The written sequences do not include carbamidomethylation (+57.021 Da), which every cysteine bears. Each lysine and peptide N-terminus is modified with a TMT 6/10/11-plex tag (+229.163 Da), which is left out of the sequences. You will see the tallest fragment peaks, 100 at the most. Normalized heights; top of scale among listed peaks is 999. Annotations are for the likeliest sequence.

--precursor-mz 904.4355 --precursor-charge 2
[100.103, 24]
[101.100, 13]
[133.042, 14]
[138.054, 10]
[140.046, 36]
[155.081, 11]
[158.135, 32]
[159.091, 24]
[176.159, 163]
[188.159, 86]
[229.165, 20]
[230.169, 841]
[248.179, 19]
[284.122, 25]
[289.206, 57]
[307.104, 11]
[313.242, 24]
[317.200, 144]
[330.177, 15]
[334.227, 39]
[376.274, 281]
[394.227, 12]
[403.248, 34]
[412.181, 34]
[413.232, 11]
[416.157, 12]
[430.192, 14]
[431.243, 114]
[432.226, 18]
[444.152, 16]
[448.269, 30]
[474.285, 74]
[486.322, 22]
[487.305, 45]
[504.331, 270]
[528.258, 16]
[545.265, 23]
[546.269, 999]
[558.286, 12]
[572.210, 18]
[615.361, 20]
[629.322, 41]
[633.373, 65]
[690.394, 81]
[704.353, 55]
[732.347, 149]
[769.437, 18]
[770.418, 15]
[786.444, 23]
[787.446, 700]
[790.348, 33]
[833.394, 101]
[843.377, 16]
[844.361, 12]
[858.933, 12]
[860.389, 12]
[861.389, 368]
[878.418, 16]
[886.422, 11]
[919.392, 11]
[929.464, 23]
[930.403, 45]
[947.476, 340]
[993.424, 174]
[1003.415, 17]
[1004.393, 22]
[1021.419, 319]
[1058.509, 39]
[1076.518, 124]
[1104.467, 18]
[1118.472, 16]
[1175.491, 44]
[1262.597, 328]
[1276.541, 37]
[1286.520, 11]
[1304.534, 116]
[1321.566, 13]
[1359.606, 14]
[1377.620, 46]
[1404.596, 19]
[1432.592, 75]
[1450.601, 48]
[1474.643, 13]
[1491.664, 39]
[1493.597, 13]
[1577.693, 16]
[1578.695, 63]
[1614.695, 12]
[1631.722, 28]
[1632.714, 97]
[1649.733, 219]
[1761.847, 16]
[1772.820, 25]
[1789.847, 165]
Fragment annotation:
mz,ion
376.274,y1 +K
504.331,y2 +Q
633.373,y3 +E
690.394,y4 +G
787.446,y5 +P
394.227,y5^2
947.476,y6 +C
1076.518,y7 +E
1262.597,y8 +W
1377.620,y9 +D
1491.664,y10 +N
317.200,b1 +S
431.243,b2 +N
546.269,b3 +D
732.347,b4 +W
861.389,b5 +E
1021.419,b6 +C
1118.472,b7 +P
1175.491,b8 +G
1304.534,b9 +E
1432.592,b10 +Q
486.322,y2-H2O
487.305,y2-NH3
615.361,y3-H2O
769.437,y5-H2O
770.418,y5-NH3
929.464,y6-H2O
1058.509,y7-H2O
1359.606,y9-H2O
1474.643,y10-NH3
413.232,b2-H2O
528.258,b3-H2O
843.377,b5-H2O
844.361,b5-NH3
1003.415,b6-H2O
1004.393,b6-NH3
1286.520,b9-H2O
289.206,a1
403.248,a2
704.353,a4
833.394,a5
993.424,a6
1276.541,a9
1404.596,a10
155.081,internal-PG
284.122,internal-PGE
412.181,internal-PGEQ
416.157,internal-NDW
444.152,internal-ECPG
133.042,Imm-C(cam)
159.091,Imm-W
230.169,cleaved tag
Candidate peptides:
  SNDWECPGEQK | 99%
Modifications: only the fixed ones; Chemical formula: C71[13C]8H120N18[15N]2O26S; Mass error: -2.7 ppm; Share of listed intensity explained: 80%; Backbone bonds with an ion: 10 of 10; Order not fixed by the main ion series: none

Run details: Taxon: Nematostella vectensis. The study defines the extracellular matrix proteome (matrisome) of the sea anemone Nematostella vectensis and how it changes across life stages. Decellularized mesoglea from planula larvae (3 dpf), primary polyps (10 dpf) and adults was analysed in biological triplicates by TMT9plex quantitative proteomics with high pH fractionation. The digest was prepared with trypsin. The data come from Q Exactive.